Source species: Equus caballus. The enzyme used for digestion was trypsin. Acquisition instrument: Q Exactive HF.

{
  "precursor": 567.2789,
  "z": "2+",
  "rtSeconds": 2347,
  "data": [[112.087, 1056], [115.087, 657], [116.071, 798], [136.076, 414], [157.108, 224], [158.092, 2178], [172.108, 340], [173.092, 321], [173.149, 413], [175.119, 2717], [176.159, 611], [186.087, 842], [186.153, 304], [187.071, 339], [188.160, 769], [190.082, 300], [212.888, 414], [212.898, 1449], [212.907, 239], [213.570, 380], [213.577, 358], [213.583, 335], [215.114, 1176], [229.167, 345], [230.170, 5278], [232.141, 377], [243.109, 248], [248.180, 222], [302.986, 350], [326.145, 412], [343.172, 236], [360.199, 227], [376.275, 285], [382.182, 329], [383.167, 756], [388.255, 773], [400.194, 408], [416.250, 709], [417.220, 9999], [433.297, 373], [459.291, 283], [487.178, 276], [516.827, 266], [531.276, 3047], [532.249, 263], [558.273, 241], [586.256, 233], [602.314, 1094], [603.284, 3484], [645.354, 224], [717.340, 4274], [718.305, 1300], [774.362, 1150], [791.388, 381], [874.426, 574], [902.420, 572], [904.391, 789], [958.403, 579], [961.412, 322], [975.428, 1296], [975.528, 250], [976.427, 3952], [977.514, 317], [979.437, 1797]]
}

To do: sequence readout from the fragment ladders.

Precursor neutral mass is 1132.543 Da (m/z 567.2789, charge state 2+).

y ions: C-terminus first, starting mass water plus a proton (19.018):
y1 175.119: +156.101 = R
y2 232.141: +57.022 = G
y3 360.199: +128.058 = Q
y4 417.220: +57.021 = G
y5 532.249: +115.029 = D
y6 603.284: +71.035 = A
y7 718.305: +115.021 = D
The gap from the last y ion to the whole peptide (MH+) is 415.25, which corresponds to W with the terminal +229.16

b series, N-terminal residue first, counted from a proton (1.007):
b1 416.250: +415.243 = W with the terminal +229.16
b2 531.276: +115.026 = D
b3 602.314: +71.038 = A
b4 717.340: +115.026 = D
b5 774.362: +57.022 = G
b6 902.420: +128.058 = Q
What is left from the last b ion to MH+ less water: 213.12 = maybe G + R, or N + V; order not shown

Matched to [TMT6plex]-WDADGQGR, 1132.546 Da calc.

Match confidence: secure
Peak identities: [(175.119, "y1"), (232.141, "y2"), (360.199, "y3"), (417.220, "y4"), (532.249, "y5"), (603.284, "y6"), (718.305, "y7"), (416.250, "b1"), (531.276, "b2"), (602.314, "b3"), (717.340, "b4"), (774.362, "b5"), (902.420, "b6"), (157.108, "y1-H2O"), (158.092, "y1-NH3"), (215.114, "y2-NH3"), (343.172, "y3-NH3"), (400.194, "y4-NH3"), (586.256, "y6-NH3"), (388.255, "a1"), (874.426, "a6"), (558.273, "precursor-H2O 2+"), (186.087, "GQ internal"), (187.071, "DA internal"), (243.109, "GQG internal"), (112.087, "imm R-NH3"), (230.170, "intact tag")]